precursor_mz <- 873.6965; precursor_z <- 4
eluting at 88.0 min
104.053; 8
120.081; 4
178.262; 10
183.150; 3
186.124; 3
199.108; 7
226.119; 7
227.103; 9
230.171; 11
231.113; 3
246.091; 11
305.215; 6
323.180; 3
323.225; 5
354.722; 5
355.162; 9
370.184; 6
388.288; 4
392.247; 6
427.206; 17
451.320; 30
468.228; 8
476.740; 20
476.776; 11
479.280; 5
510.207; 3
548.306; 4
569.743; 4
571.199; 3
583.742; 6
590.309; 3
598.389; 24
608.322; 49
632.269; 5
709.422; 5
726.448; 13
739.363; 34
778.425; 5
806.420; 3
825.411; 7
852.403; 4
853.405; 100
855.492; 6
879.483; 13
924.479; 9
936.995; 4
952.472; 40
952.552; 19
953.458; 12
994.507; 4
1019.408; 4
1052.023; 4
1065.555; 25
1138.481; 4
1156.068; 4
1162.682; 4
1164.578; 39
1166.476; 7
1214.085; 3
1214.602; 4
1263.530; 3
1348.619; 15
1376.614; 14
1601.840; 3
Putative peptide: (tmtpro)-SSEMNVLVPQDDDYREFPIPEQFK(tmtpro) - 99%
Mods: a TMTpro tag on the N-terminus and a TMTpro tag on K24; Chemical formula: C144[13C]14H241N33[15N]4O49S; Theoretical neutral mass: 3490.7576 Da; Mass error: -0.2 ppm; Share of listed intensity explained: 73%; Measured neutral mass: 3490.757 Da; Residues the ladder does not order: P9-Q10, Y14-F17
Marked peaks: b5 = 853.41 | b3 = 608.32 | b6 = 952.47 | y16(2+) = 1164.58 | b4 = 739.36 | y1 = 451.32 | b7 = 1065.56 | y2 = 598.39 | y5 = 952.55 | y3 = 726.45 | y11(2+) = 879.48 | int MN = 246.09 | y5(2+) = 476.78 | int PE = 227.10 | a6 = 924.48 | int PEQ = 355.16 | imm. M = 104.05 | int PQ = 226.12 | int PE-CO = 199.11 | a5 = 825.41 | tag ion = 305.22 | y4 = 855.49 | b1 = 392.25 | y3-NH3 = 709.42 | b2 = 479.28 | y14(2+) = 1052.02 | y16-NH3(2+) = 1156.07 | y12(2+) = 937.00 | y13(2+) = 994.51 | imm. F = 120.08 | y7 = 1162.68 | b18(2+) = 1214.09 | int PQDDD = 571.20 | b3-H2O = 590.31

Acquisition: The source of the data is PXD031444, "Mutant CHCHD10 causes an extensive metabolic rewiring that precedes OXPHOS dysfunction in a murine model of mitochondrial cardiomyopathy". The sample under study is from Mus musculus. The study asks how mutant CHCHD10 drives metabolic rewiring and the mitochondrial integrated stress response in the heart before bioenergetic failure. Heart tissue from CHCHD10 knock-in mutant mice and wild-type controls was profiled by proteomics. The digestion used trypsin. The mass spectrometer used was Orbitrap Fusion Lumos, with HCD as the fragmentation method.